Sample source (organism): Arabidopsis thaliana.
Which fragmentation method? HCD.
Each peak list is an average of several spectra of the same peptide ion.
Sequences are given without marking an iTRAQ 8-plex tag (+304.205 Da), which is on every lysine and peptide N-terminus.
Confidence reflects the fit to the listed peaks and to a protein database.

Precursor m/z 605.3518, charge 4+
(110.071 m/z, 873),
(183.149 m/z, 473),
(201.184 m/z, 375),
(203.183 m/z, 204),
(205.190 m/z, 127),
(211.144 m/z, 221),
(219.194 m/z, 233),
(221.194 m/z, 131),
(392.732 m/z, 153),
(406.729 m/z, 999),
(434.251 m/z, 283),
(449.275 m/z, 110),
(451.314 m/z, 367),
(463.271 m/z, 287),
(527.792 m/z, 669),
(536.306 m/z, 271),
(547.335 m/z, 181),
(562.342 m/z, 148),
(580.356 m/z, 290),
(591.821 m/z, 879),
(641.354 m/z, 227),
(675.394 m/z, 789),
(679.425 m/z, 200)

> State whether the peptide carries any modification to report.
Modifications to report: none.

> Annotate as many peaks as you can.
110.07 [immonium H], 183.15 [PL-CO internal], 211.14 [PL internal], 406.73 [b4^2+], 434.25 [b1], 451.31 [y1], 463.27 [b5^2+], 527.79 [b6^2+], 547.34 [b2], 562.34 [y2-H2O], 580.36 [y2], 591.82 [b7^2+], 641.35 [b8^2+], 675.39 [b3], 679.43 [y3]

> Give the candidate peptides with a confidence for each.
{"ELQHIEQVFTPLVEK": 0.99}